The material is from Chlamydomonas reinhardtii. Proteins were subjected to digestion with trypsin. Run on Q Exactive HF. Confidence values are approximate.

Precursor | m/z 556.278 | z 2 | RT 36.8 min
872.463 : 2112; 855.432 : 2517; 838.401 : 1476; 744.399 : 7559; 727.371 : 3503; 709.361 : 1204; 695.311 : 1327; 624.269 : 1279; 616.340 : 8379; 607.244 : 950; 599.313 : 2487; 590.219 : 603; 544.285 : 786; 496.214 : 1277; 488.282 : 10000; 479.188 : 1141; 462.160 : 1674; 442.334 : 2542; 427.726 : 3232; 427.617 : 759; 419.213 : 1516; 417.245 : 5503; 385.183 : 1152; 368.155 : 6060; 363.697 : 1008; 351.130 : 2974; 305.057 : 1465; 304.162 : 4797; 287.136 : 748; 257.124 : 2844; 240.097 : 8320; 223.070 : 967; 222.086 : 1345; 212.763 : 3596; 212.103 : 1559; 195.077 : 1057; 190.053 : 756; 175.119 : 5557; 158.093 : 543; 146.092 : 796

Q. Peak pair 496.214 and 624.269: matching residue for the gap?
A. The residue matching the gap of 128.055 is glutamine (Q), residue mass 128.059.

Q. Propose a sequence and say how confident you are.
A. [-17.0265]-QQQQQALER, probability 99%

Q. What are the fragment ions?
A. y_1 = 175.119 | y_2 = 304.162 | y_3 = 417.245 | y_4 = 488.282 | y_5 = 616.340 | y_6 = 744.399 | y_7 = 872.463 | b_2 = 240.097 | b_3 = 368.155 | b_4 = 496.214 | b_5 = 624.269 | b_6 = 695.311 | y_1-NH3 = 158.093 | y_2-NH3 = 287.136 | y_5-NH3 = 599.313 | y_6-NH3 = 727.371 | y_6-H2O^2 = 363.697 | y_7-NH3 = 855.432 | y_7-H2O^2 = 427.726 | b_2-H2O = 222.086 | b_2-NH3 = 223.070 | b_3-NH3 = 351.130 | b_4-NH3 = 479.188 | b_5-NH3 = 607.244 | a_2 = 212.103 | internal-QQ = 257.124 | internal-QQQ = 385.183

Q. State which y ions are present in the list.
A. y1, y2, y3, y4, y5, y6 and y7.

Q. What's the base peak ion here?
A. The peak at m/z 488.282 is y_4: the last 4 residues (ALER), charge 1+.